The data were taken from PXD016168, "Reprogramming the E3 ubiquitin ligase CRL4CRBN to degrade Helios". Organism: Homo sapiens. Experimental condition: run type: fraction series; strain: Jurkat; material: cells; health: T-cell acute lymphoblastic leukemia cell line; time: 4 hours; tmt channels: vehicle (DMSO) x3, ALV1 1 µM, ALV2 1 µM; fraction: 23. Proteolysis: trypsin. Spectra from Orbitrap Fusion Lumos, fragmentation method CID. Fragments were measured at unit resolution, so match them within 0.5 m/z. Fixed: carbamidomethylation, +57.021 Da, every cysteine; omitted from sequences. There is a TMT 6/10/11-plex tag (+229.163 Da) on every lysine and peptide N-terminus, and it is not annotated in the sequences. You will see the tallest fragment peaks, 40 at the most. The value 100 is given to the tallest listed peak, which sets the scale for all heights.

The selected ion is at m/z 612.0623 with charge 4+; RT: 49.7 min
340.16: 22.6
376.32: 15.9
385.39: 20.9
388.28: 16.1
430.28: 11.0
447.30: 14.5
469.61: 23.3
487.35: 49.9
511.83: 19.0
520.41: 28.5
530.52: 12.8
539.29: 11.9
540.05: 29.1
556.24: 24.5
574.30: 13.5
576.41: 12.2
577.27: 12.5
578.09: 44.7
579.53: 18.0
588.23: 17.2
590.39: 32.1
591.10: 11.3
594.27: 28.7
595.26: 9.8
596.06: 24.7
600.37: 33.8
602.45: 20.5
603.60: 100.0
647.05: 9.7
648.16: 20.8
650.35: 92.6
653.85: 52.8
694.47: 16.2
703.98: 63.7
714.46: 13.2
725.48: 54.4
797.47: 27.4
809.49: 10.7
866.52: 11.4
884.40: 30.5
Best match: AESHCLDHINPNNNLVNVR
Conf.: firm, 99%
PTMs: only the fixed ones; Chemical formula: C99[13C]4H166N33[15N]O33S; Calculated monoisotopic mass: 2444.2182 Da; Share of listed intensity explained: 32%; Cleavages seen: 9 of 18; Protein: Zinc finger protein castor homolog 1 (CASZ1, Q86V15); Position in protein: 1199-1217; Organism: Homo sapiens; Observed mass: 2444.220 Da; Stretches of unproven order: A1-E2, S3-H8, P11-N12, N17-R19
Assignments:
y3	388.28
b2	430.28
y4	487.35
y9^2+	520.41
y10^2+	577.27
b8^2+	590.39
y5	600.37
b9^2+	647.05
b15^3+	653.85
b10^2+	703.98
y6	714.46
b12^2+	809.49
b13^2+	866.52